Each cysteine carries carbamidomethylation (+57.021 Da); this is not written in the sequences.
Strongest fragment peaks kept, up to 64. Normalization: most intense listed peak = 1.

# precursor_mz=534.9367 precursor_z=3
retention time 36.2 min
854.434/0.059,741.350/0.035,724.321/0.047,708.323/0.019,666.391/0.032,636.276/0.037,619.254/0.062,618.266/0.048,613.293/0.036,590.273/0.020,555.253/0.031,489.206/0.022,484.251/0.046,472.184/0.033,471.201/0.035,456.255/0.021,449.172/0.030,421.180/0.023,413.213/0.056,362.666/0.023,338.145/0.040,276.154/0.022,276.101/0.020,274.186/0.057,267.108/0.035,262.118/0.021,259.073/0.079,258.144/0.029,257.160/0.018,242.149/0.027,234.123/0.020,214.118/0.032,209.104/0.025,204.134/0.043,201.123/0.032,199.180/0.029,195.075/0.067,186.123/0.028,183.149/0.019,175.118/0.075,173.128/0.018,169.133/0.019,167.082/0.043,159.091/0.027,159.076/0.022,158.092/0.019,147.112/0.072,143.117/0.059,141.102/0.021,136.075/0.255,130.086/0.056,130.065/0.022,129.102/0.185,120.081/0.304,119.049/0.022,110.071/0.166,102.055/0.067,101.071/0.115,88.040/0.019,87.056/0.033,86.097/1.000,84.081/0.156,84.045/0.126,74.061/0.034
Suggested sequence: QM[Oxidation]VNFILQEAHEK - confident
Mods: oxidation on M2; Chemical formula: C70H111N19O22S; Calculated monoisotopic mass: 1601.7872 Da; Precursor error: +0.7 ppm; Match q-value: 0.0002; From protein: Uncharacterized protein (PTTT1_LOCUS41997, A0A8J9STW6); Protein positions: 9-21; Taxon: Phaeodactylum tricornutum; Neutral mass: 1601.788 Da; Stretches of unproven order: Q1-M2, V3-N4
Ion assignments: 86.097: L/I immonium, 120.081: F immonium, 129.102: y1-18, 110.071: H immonium, 84.081: K-17 immonium, 84.045: E-18 immonium, 101.071: a1, 259.073: b2-17, 147.112: y1, 102.055: E immonium, 619.254: b5-17, 854.434: y7, 130.086: y1-17, 413.213: y3, 618.266: b5-18, 724.321: y6-17, 484.251: y4, 338.145: int EAH, 636.276: b5, 613.293: y5, 471.201: b4-18, 267.108: int HE, 741.350: y6, 74.061: y1(2+), 87.056: N immonium, 472.184: b4-17, 214.118: int VN, 258.144: y2-18, 186.123: int VN-28, 242.149: int LQ, 209.104: int AH, 362.666: y6-17(2+), 276.154: y2, 489.206: b4, 262.118: int NF, 234.123: int NF-28, 276.101: b2

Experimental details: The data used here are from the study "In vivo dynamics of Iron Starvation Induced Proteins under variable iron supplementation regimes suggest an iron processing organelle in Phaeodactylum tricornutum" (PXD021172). The sample analysed here came from Phaeodactylum tricornutum. Peptides were produced with trypsin as the protease. Analysis was carried out on Q Exactive Plus.